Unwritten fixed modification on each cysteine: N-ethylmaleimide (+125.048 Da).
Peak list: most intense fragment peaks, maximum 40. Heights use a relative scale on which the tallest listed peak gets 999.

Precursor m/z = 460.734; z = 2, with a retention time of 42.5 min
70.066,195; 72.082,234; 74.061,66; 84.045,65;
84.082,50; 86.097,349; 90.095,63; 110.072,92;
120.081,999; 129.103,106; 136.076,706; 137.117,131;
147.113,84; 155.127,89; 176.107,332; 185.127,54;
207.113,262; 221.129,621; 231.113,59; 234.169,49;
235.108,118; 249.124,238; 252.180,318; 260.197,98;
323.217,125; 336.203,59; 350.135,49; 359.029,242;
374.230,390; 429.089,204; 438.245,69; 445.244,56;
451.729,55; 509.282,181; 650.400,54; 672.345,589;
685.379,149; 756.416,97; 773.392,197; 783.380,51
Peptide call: FTYADAPK[Label:13C(6)15N(2)]
Probability correct: 0.99
Runners-up: -
Modifications: a heavy SILAC label on K8; Elemental formula: C37[13C]6H61N7[15N]2O13; Theoretical neutral mass: 919.4531 Da; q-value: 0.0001; Protein: LD44506p (Tbc1d22, Q95RC5); Location: 533-540; Species: Drosophila melanogaster; Observed mass: 919.453 Da; Residues the ladder does not order: none
Peak assignments:
70.066,195 Imm-P; 72.082,234 unassigned; 74.061,66 Imm-T; 84.045,65 unassigned;
84.082,50 unassigned; 86.097,349 unassigned; 90.095,63 unassigned; 110.072,92 unassigned;
120.081,999 Imm-F; 129.103,106 unassigned; 136.076,706 Imm-Y; 137.117,131 y1-H2O;
147.113,84 unassigned; 155.127,89 y1; 176.107,332 unassigned; 185.127,54 unassigned;
207.113,262 int YA-CO; 221.129,621 a2; 231.113,59 b2-H2O; 234.169,49 y2-H2O;
235.108,118 int YA; 249.124,238 b2; 252.180,318 y2; 260.197,98 unassigned;
323.217,125 y3; 336.203,59 unassigned; 350.135,49 int YAD; 359.029,242 unassigned;
374.230,390 unassigned; 429.089,204 unassigned; 438.245,69 y4; 445.244,56 unassigned;
451.729,55 prec-H2O^2; 509.282,181 y5; 650.400,54 unassigned; 672.345,589 y6;
685.379,149 unassigned; 756.416,97 unassigned; 773.392,197 y7; 783.380,51 unassigned

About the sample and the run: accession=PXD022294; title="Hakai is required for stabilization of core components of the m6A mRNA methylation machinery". The biological material was derived from Drosophila melanogaster. The sample: strain: S2R+; material: cells; silac mix: Hakai knockdown (heavy) vs lacZ control knockdown (light), forward. Protease for the digest: trypsin. Spectra from Q Exactive Plus, fragmentation method HCD.